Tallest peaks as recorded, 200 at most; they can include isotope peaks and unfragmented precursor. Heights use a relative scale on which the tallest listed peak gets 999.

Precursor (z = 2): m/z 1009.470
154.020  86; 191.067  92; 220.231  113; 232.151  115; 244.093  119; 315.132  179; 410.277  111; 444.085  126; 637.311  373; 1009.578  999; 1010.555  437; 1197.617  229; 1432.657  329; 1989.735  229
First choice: NEAIDDYFSAVGVPYMAR - 60%
Identified fragments: b2 at 244.093, b3 at 315.132, y5 at 637.311, y11 at 1197.617

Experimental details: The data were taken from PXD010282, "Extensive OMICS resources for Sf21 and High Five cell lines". Species listed for the study: Spodoptera frugiperda and Trichoplusia ni. Sample conditions: strain: High Five; material: cells; extract: tryptic peptides, high pH reversed-phase prefractionated; method: MaxQuant Andromeda peak list, HCD FTMS. Enzymatic digestion was performed using trypsin. Charge deconvolution was applied to those fragments whose charge was readable.